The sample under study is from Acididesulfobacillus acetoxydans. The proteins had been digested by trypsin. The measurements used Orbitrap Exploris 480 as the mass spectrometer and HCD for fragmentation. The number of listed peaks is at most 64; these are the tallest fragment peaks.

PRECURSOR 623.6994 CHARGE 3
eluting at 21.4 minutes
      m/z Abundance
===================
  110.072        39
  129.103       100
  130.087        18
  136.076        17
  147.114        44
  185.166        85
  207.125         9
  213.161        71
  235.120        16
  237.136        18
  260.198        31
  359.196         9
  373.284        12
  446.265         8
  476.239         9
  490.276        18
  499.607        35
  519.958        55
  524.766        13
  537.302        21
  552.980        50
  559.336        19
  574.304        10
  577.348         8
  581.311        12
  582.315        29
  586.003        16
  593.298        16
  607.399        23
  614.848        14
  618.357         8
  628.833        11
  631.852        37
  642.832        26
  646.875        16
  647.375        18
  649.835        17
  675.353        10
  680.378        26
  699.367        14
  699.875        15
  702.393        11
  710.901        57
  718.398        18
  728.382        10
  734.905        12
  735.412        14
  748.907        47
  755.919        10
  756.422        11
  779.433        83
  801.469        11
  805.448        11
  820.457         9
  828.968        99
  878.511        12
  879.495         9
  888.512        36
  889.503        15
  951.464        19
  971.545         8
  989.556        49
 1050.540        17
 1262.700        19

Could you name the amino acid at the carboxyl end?
K (lysine).

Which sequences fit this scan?
LVVHQLSRDDVPHLLK, 0.99

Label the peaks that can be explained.
110.072 imm. H, 129.103 y1-H2O, 130.087 y1-NH3, 147.114 y1, 185.166 a2, 207.125 int(PH-CO), 213.161 b2, 235.120 int(PH), 237.136 int(VH), 260.198 y2, 373.284 y3, 519.958 y13+++, 552.980 y14+++, 559.336 b5-H2O, 577.348 b5, 582.315 b10++, 586.003 y15+++, 607.399 y5, 631.852 b11++, 646.875 y11++, 647.375 y11++ isotope, 680.378 b12++, 702.393 y12-NH3++, 710.901 y12++, 748.907 b13++, 779.433 y13++, 805.448 b14++, 820.457 y14-NH3++, 828.968 y14++, 878.511 y15++, 1262.700 b11